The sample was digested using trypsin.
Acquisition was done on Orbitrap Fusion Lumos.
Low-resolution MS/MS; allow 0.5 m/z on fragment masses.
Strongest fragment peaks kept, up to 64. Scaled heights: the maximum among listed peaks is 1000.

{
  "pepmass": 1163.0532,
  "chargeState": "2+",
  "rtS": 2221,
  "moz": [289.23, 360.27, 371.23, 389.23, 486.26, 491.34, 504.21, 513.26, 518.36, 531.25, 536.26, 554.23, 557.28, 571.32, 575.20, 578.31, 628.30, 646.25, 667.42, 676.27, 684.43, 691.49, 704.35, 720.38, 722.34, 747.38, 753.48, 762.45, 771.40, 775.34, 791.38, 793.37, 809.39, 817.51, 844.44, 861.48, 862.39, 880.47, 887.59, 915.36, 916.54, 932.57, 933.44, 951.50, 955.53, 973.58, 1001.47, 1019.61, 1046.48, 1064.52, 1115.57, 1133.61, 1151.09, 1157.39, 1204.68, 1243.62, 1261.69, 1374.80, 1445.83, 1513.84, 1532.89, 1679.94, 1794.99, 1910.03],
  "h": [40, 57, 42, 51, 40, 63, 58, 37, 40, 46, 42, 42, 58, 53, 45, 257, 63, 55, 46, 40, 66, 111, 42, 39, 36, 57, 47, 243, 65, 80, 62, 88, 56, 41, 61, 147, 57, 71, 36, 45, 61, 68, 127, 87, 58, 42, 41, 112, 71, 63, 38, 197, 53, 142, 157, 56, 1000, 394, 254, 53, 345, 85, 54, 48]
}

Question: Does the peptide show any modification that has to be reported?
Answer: No modifications to list.

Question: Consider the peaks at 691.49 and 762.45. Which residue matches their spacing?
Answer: Gap: 70.96 | Match: alanine (A) | Residue mass: 71.04

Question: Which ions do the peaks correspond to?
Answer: y(3)+ = 289.23; y(4)+ = 360.27; y(5)+ = 491.34; y(6)+ = 578.31; y(7)+ = 691.49; y(8)+ = 762.45; y(9)+ = 861.48; y(10)+ = 932.57; y(11)+ = 1019.61; y(12)+ = 1133.61; y(13)+ = 1204.68; y(14)+ = 1261.69; y(15)+ = 1374.80; y(16)+ = 1445.83; y(17)+ = 1532.89; y(18)+ = 1679.94; y(19)+ = 1794.99; y(20)+ = 1910.03; y(20)++ = 955.53; b(6)+ = 531.25; b(7)+ = 646.25; b(8)+ = 793.37; b(9)+ = 880.47; b(10)+ = 951.50; b(11)+ = 1064.52; y(9)-NH3+ = 844.44; y(12)-H2O+ = 1115.57; y(14)-H2O+ = 1243.62; b(6)-H2O+ = 513.26; b(7)-H2O+ = 628.30; b(8)-H2O+ = 775.34; b(10)-H2O+ = 933.44; b(11)-H2O+ = 1046.48

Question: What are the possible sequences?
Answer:
1. AADGTDDFSAIGANSAVAISMAAAK: 0.99

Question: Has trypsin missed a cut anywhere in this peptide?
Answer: None were missed.

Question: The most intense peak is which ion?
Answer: Ion: y(14)+. m/z: 1261.69. Corresponds to the last 14 residues (GANSAVAISMAAAK), charge 1+.

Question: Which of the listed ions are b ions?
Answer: b6, b7, b8, b9, b10 and b11.